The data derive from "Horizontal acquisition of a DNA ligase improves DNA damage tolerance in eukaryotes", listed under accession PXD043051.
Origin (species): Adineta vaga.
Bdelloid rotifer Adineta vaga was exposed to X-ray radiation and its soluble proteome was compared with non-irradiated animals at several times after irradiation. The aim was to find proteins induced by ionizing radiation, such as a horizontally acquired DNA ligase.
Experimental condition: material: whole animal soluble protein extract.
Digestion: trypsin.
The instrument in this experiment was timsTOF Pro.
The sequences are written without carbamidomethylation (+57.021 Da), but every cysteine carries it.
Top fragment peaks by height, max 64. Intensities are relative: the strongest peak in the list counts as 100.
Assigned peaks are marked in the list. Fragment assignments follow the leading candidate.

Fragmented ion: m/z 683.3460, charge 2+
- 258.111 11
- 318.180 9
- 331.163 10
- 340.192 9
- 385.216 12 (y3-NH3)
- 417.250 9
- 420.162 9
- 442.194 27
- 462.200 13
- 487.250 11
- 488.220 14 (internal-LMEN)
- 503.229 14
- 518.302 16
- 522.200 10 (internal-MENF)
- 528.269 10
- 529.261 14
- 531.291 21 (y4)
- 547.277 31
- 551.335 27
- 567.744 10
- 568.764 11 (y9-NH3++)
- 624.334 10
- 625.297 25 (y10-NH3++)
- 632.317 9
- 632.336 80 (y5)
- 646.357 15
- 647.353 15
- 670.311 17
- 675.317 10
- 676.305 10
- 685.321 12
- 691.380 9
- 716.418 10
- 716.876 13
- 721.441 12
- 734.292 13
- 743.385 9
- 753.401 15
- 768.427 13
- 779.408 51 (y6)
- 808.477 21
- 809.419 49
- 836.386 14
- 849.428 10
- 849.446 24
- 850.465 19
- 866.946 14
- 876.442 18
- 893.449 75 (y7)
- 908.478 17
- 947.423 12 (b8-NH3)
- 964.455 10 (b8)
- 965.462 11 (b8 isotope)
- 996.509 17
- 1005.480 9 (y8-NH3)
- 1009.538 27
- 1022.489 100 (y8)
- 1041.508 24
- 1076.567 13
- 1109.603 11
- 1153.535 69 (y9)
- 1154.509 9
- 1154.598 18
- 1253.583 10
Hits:
  VLMENFTENIR (0.99)
PTMs: none
Chemical formula: C59H96N16O19S
Calculated monoisotopic mass: 1364.6758 Da
Error: +1.2 ppm
Matched intensity: 41%
Bond coverage: 7 of 10
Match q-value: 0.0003
Neutral mass: 1364.677 Da
Order not shown by the fragments: V1-L2, N9-R11
Another precursor seems to contribute: EKIFPSFTELR (2+), giving y3 417.250, b4 518.302, y7 849.446, y9 1109.603